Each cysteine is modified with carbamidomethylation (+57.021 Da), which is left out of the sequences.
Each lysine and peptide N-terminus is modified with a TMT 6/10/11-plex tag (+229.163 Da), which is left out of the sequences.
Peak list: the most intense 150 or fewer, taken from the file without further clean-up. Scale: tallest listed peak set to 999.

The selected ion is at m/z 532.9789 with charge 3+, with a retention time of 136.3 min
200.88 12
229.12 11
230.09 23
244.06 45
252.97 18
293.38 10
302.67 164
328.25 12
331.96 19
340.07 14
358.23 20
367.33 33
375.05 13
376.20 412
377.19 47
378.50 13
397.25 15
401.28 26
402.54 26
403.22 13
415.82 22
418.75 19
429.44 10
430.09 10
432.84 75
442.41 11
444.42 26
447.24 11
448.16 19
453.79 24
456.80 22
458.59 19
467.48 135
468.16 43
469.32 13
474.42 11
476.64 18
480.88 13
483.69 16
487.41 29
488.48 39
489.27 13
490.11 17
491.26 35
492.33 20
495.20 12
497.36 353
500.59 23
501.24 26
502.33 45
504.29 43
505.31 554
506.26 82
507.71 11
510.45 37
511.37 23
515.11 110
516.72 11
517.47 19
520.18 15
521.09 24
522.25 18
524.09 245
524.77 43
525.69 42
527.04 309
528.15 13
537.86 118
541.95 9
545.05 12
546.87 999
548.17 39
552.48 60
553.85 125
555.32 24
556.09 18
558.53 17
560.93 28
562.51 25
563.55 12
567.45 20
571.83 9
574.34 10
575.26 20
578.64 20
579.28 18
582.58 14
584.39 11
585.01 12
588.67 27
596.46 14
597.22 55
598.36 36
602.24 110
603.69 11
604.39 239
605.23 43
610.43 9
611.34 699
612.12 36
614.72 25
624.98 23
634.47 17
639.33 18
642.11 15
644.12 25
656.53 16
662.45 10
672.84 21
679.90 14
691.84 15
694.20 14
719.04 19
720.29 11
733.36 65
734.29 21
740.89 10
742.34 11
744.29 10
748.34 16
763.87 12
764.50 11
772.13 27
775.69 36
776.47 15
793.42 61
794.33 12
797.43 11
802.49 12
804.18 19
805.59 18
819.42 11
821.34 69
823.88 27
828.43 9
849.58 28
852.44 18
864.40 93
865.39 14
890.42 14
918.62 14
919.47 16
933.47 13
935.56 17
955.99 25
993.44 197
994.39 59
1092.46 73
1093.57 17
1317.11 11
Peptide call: FQVFNIQDK (0.80); or FQVFINQDK (0.15)
The peaks leave doubt about the order of one residue pair.
Peak labels (first sequence):
302.67	b3++
376.20	y1+
491.26	y2+
497.36	y6++
505.31	b2+
506.26	b2+ iso1
527.04	parent-H2O+++
537.86	y7-H2O++
546.87	y7++
553.85	b7++
604.39	b3+
605.23	b3+ iso1
611.34	b8++ or y8++
733.36	b4-H2O+
734.29	b4-H2O+ iso1
993.44	y6+
994.39	y6+ iso1
1092.46	y7+
1093.57	y7+ iso1

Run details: Source organism: Homo sapiens. Brain capillaries lysed in DDM buffer, sonicated, reduced/alkylated, TCA-precipitated, LysC/trypsin digested, TMT 10-plex labelled, pooled, high-pH reversed-phase fractionated into 8 fractions; LC-MS2/MS3 on Orbitrap Fusion. Cleaved with trypsin. Acquired on Orbitrap Fusion with CID. Expect fragment mass errors of up to 0.5 m/z.